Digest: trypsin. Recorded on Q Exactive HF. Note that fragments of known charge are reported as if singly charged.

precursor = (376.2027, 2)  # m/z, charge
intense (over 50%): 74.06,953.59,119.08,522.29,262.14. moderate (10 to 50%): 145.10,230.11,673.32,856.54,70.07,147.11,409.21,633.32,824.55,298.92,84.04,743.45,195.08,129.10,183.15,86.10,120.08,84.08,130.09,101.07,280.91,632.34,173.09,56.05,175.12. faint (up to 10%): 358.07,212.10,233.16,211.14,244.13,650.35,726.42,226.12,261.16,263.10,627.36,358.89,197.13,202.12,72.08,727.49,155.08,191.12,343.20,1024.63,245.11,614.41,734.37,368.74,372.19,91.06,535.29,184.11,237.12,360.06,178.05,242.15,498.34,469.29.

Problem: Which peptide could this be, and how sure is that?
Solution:
1) TLGAFDK (0.98)

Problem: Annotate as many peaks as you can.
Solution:
m/z 74.06: a1
m/z 84.08: imm(K-NH3)
m/z 86.10: imm(L/I)
m/z 120.08: imm(F)
m/z 129.10: y1-H2O
m/z 130.09: y1-NH3
m/z 147.11: y1
m/z 197.13: b2-H2O
m/z 242.15: internal LGA
m/z 244.13: y2-H2O
m/z 245.11: y2-NH3
m/z 262.14: y2
m/z 343.20: b4
m/z 409.21: y3
m/z 632.34: y6-H2O
m/z 633.32: y6-NH3
m/z 650.35: y6

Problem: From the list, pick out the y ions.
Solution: y1, y2, y3 and y6.

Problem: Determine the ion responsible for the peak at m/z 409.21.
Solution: It is y3 at m/z 409.21: the last 3 residues (FDK), charge 1+.